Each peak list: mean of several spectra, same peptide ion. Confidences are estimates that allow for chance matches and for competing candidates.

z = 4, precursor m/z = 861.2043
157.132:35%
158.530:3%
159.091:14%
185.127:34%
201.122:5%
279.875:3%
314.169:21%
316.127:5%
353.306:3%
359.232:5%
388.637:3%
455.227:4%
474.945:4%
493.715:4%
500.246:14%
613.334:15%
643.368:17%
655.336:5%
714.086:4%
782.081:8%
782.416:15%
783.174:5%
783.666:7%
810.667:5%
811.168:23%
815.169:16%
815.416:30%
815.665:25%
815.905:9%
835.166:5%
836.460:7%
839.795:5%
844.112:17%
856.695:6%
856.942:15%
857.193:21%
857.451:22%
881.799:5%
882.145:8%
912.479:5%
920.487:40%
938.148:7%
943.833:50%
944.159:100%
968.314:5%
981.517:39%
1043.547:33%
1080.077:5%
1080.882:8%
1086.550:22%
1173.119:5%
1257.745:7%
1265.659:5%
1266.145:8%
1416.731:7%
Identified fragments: 157.13 a2 | 159.09 imm(W) | 185.13 b2 | 201.12 int SL | 314.17 b3 | 316.13 int EW | 359.23 y6^2+ | 500.25 b4 | 613.33 b5 | 643.37 y16^3+ | 782.08 y19^3+ | 782.42 y19^3+ isotope | 815.17 y26^4+ | 815.42 y26^4+ isotope | 815.67 y26^4+ 2nd isotope | 815.91 y26^4+ 3rd isotope | 836.46 y14^2+ | 844.11 y20^3+ | 856.70 parent-18^4+ | 856.94 parent-17^4+ | 857.19 parent-17^4+ isotope | 857.45 parent-17^4+ 2nd isotope | 881.80 y21^3+ | 882.15 y21^3+ isotope | 912.48 b8 | 943.83 y23^3+ | 944.16 y23^3+ isotope | 981.52 y24^3+ | 1043.55 y25^3+ | 1086.55 y26^3+ | 1257.75 y11 | 1265.66 y20^2+ | 1266.15 y20^2+ isotope
What it could be:
1. ALEWLADIWWDDKKHYNPSLKDRLTISK: 90%

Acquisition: Fragment ions were generated by HCD.